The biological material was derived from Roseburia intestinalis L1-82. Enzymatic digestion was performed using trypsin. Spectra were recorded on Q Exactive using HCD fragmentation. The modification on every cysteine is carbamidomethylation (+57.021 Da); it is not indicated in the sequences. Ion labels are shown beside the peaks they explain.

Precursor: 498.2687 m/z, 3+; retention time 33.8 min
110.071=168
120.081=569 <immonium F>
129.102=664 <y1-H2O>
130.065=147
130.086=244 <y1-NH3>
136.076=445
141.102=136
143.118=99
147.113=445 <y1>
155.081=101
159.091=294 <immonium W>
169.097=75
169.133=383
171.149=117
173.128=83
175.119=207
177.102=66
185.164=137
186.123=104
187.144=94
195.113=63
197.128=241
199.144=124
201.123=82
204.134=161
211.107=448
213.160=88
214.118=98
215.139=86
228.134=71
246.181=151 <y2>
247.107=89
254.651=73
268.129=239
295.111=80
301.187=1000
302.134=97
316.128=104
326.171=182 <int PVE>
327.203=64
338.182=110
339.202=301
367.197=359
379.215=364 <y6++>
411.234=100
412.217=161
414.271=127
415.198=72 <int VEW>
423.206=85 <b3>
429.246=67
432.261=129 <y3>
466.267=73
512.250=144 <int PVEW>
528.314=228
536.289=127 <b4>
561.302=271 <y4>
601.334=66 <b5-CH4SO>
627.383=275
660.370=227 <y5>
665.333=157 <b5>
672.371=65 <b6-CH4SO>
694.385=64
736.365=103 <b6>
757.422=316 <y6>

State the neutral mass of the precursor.
1491.784 Da, obtained as 3 × (m/z − 1.00728).

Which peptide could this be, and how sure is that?
KM(+15.99)FLEAPVEWVK
Reliability: 0.99
Other candidates: none in contention

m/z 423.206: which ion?
At m/z 423.206 the ion is b3, which denotes the first 3 residues (KMF), charge 1+.

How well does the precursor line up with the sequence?
Taking 498.2671 as the calculated m/z, the error equals +3.1 ppm.

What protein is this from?
RNA methyltransferase, TrmH family (RIL182_01124, C7G6D1), residues 35 to 46.

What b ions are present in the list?
b3, b4, b5 and b6.